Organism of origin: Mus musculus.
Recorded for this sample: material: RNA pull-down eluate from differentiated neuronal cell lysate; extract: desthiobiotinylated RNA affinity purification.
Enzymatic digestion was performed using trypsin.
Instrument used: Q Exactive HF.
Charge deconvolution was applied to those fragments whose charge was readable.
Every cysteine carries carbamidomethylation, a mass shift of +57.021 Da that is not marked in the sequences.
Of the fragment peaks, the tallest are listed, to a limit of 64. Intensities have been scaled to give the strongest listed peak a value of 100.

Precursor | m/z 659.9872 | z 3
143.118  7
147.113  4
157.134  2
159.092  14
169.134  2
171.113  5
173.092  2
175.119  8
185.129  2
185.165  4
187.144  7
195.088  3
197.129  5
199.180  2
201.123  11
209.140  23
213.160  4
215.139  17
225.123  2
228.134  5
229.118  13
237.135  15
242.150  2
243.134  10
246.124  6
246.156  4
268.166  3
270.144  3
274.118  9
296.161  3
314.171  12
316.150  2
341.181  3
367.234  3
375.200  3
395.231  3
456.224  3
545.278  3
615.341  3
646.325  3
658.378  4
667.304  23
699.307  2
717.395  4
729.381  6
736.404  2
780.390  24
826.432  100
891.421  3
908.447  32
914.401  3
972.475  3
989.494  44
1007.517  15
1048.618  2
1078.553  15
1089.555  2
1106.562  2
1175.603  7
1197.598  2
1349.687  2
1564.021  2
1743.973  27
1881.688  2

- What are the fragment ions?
  175.119 (y1 +R), 615.341 (y5), 729.381 (y6 +N), 826.432 (y7 +P), 989.494 (y8 +Y), 1175.603 (y10 +SV), 229.118 (b2 +ID), 316.150 (b3 +S), 972.475 (y8-NH3), 201.123 (a2), 159.092 (imm W)

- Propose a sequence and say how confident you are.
  IDSWEATSVYPNGHFVR
Assignment confidence: 99%